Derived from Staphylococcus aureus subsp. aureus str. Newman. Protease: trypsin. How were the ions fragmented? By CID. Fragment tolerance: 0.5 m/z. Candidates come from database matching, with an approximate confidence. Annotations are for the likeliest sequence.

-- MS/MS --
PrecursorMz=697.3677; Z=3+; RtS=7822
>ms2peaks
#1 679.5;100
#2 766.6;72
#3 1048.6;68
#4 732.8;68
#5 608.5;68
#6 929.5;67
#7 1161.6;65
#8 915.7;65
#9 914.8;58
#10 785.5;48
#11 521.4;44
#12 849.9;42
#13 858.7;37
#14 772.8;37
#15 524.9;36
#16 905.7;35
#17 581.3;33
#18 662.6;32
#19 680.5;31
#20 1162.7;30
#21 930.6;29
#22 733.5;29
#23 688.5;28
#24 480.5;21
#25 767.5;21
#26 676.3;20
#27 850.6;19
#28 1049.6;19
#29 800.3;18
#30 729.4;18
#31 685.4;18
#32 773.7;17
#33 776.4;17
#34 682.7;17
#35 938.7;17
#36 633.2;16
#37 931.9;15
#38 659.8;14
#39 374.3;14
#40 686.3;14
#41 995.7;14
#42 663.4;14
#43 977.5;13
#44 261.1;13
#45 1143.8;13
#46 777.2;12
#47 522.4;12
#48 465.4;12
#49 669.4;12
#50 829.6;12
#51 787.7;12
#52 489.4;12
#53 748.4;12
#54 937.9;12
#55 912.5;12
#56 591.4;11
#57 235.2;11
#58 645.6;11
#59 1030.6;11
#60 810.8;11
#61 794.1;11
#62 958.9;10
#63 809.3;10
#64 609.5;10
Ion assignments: 235.2 is a2 | 261.1 is y2 | 374.3 is y3 | 465.4 is y8²⁺ | 480.5 is b10-H2O²⁺ | 489.4 is b10²⁺ | 521.4 is y4 | 522.4 is y4 isotope | 524.9 is b11²⁺ | 581.3 is b12²⁺ | 608.5 is y5 | 609.5 is y5 isotope | 679.5 is y6 | 680.5 is y6 isotope | 729.4 is y14²⁺ | 748.4 is y7-H2O | 766.6 is y7 | 767.5 is y7 isotope | 785.5 is b16²⁺ | 794.1 is y15²⁺ | 829.6 is y16²⁺ | 912.5 is y8-NH3 | 914.8 is y18²⁺ | 915.7 is b18²⁺ | 929.5 is y8 | 930.6 is y8 isotope | 977.5 is b10 | 1030.6 is b11-H2O | 1048.6 is b11 | 1049.6 is b11 isotope | 1161.6 is b12 | 1162.7 is b12 isotope
Peptide call: YVGIAEATTAALYSASFINK (confidence 0.99)
Formula: C96H148N22O30
Theoretical neutral mass: 2089.0732 Da
Explained intensity: 62%
Bond coverage: 13 of 19
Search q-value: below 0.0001
Protein match: Uncharacterized protein (NWMN_2557, A0A0H3KAQ6)
Precursor neutral mass: 2089.081 Da